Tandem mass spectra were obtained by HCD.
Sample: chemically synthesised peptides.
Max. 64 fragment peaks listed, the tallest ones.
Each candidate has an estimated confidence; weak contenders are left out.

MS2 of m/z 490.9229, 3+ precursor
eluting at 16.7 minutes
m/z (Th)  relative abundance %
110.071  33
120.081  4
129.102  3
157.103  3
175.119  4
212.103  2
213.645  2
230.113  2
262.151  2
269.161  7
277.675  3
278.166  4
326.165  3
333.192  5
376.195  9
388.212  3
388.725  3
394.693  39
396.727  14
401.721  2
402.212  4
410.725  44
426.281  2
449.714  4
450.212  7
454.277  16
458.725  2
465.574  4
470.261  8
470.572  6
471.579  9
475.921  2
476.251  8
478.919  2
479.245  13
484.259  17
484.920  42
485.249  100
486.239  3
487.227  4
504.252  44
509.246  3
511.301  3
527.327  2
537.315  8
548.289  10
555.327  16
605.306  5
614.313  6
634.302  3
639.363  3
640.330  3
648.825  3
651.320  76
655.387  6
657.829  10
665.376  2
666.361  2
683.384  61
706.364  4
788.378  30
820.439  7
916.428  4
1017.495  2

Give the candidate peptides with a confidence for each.
RSPLTQHFQNSR, 0.99

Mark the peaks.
[(110.071, "H immonium"), (120.081, "F immonium"), (175.119, "y(1)"), (212.103, "int TQ-H2O"), (230.113, "int TQ"), (262.151, "y(2)"), (269.161, "b(5)-H2O++"), (278.166, "b(5)++"), (326.165, "y(5)++"), (333.192, "b(6)-H2O++"), (376.195, "y(3)"), (394.693, "y(6)++"), (401.721, "b(7)-H2O++"), (402.212, "b(7)-NH3++"), (410.725, "b(7)++"), (426.281, "a(4)"), (449.714, "y(7)-H2O++"), (450.212, "y(7)-NH3++"), (454.277, "b(4)"), (458.725, "y(7)++"), (484.259, "b(8)++"), (484.920, "parent-H2O+++"), (485.249, "parent-NH3+++"), (486.239, "y(4)-H2O"), (487.227, "y(4)-NH3"), (504.252, "y(4)"), (509.246, "y(8)++"), (527.327, "a(5)"), (537.315, "b(5)-H2O"), (548.289, "b(9)++"), (555.327, "b(5)"), (605.306, "b(10)++"), (614.313, "y(10)++"), (634.302, "y(5)-NH3"), (648.825, "b(11)++"), (651.320, "y(5)"), (655.387, "a(6)"), (657.829, "y(11)++"), (665.376, "b(6)-H2O"), (666.361, "b(6)-NH3"), (683.384, "b(6)"), (788.378, "y(6)"), (820.439, "b(7)"), (916.428, "y(7)"), (1017.495, "y(8)")]

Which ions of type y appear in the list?
y1, y2, y3, y4, y5, y6, y7, y8, y10 and y11.

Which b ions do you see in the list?
b4, b5, b6, b7, b8, b9, b10 and b11.

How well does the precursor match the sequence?
We calculate m/z 490.9235, so the error is -1.3 ppm.